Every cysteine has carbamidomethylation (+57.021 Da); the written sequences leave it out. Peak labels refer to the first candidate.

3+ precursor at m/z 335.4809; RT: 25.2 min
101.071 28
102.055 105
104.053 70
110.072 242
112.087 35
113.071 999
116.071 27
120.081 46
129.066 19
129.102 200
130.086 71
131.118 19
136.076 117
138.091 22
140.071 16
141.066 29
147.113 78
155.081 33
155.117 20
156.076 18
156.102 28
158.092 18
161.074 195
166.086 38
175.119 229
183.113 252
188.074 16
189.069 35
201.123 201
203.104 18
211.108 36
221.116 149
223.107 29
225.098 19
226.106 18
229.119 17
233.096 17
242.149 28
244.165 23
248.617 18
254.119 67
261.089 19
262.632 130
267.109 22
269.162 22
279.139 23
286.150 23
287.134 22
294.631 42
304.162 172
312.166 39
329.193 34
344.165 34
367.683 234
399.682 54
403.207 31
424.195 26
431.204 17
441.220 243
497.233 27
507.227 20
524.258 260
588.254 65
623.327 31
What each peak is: 175.119 y1 +R; 304.162 y2 +E; 441.220 y3 +H; 221.116 y3++; 588.254 y4 +M(+15.99); 294.631 y4++; 344.165 y5++ +V; 189.069 b2 +GM; 158.092 y1-NH3; 286.150 y2-H2O; 287.134 y2-NH3; 424.195 y3-NH3; 524.258 y4-CH4SO; 262.632 y4-CH4SO++; 623.327 y5-CH4SO; 312.166 y5-CH4SO++; 399.682 y6-H2O++; 161.074 a2; 102.055 immonium E; 104.053 immonium M; 110.072 immonium H; 112.087 immonium R-NH3
Possible identities:
#1 GMEVM(+15.99)HER, probability 99%
Matched intensity: 42% | From protein: Photosystem II protein D1 (psbA, P83755) | Species: Arabidopsis thaliana | Order taken from the database: G1-M2

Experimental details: The sample comes from Arabidopsis thaliana. Proteolytic enzyme: trypsin. The instrument was Q Exactive Plus, and the fragmentation method was HCD.